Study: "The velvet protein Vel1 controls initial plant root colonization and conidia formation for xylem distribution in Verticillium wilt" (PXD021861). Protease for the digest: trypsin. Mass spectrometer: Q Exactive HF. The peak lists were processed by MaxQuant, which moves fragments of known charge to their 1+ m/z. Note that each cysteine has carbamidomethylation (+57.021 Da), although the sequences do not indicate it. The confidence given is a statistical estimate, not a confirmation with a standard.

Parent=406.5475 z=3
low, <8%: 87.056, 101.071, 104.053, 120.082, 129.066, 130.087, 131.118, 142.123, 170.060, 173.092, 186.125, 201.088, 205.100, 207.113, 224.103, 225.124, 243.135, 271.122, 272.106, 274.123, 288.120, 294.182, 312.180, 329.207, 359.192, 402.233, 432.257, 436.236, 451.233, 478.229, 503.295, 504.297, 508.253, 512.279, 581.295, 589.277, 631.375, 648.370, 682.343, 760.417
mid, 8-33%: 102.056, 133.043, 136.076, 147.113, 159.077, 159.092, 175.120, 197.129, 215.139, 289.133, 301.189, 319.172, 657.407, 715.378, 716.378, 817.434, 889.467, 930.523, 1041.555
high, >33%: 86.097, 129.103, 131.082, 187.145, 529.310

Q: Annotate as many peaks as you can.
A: Imm-L/I = 86.097 | Imm-E = 102.056 | a2 = 131.082 | Imm-C(cam) = 133.043 | b2 = 159.077 | AE-CO internal = 173.092 | y1 = 175.120 | AE internal = 201.088 | EL-CO internal = 215.139 | EL-H2O internal = 225.124 | EL internal = 243.135 | LC internal = 274.123 | b3 = 288.120 | CK internal = 289.133 | y3 = 319.172 | y6^2+ = 329.207 | y4 = 432.257 | y5-NH3 = 512.279 | y5 = 529.310 | y6 = 657.407 | y7 = 817.434 | y8 = 930.523 | y9-H2O = 1041.555

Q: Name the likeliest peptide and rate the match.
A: SAELCKPLGSR
Probability correct: 99%

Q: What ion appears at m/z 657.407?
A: The ion y6 accounts for m/z 657.407: the last 6 residues (KPLGSR), charge 1+.